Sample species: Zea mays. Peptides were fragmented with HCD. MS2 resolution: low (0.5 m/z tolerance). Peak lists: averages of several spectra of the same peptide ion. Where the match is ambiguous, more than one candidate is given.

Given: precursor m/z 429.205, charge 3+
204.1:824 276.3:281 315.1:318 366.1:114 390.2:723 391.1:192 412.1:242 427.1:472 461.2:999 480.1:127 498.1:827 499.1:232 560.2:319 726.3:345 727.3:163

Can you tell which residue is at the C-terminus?
Lysine, i.e. K.

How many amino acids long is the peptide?
13 residues long.

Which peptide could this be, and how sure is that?
SSHDAVEVAGEGK - 99%

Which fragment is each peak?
[(461.2, "y5"), (498.1, "b5"), (204.1, "y2"), (390.2, "y4"), (427.1, "b4"), (726.3, "b7"), (560.2, "y6"), (315.1, "y3-18"), (499.1, "b5 13C"), (391.1, "y4 13C"), (727.3, "b7 13C"), (480.1, "b5-18")]

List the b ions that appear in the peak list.
b4, b5 and b7.

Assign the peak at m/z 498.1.
Identity of m/z 498.1: b5 - the first 5 residues (SSHDA), charge 1+.